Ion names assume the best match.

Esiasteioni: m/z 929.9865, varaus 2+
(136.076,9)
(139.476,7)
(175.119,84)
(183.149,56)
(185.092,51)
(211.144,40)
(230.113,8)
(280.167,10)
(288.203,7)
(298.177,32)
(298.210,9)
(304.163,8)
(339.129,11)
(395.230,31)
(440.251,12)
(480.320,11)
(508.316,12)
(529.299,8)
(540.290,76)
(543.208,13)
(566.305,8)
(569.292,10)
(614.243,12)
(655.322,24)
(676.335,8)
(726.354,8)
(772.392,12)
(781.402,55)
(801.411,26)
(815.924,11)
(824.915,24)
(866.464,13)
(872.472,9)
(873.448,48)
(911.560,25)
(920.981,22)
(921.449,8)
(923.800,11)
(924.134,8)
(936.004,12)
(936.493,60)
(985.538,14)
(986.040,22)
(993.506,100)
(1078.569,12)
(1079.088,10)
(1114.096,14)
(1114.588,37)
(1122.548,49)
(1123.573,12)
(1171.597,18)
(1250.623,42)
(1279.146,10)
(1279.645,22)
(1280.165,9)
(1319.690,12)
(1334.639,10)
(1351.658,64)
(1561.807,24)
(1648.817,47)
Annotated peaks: y1 +R 175.119 | y2 +E 304.163 | y4 +HV 540.290 | y5 +D 655.322 | y6 +A 726.354 | y8 +PI 936.493 | y9 +G 993.506 | y10 +E 1122.548 | y11 +Q 1250.623 | y12 +T 1351.658 | y12(2+) 676.335 | y14 +PI 1561.807 | y14(2+) 781.402 | y15 +S 1648.817 | y15(2+) 824.915 | y16(2+) +P 873.448 | b2 +IP 211.144 | b3 +S 298.177 | b4 +P 395.230 | b5 +I 508.316 | b8 +TQE 866.464 | b13 1319.690 | y12-NH3 1334.639 | y14-H2O(2+) 772.392 | y15-H2O(2+) 815.924 | b3-H2O 280.167 | a2 183.149 | a5 480.320 | parent-H2O(2+) 920.981 | int PS 185.092 | int TQ 230.113 | int PITQ 440.251 | int PITQE 569.292
Proposed sequence: IPSPITQEGPIADHVER
Chance of being right: 99%
Next best: nothing close
Modifications: none | Precursor error: -0.0 ppm | Bonds covered: 14 of 16 | Organism: Myxococcus xanthus

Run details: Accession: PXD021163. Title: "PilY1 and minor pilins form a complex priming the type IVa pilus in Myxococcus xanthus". The sample comes from Myxococcus xanthus DK 1622. enzyme=trypsin. Instrument of acquisition: Q Exactive.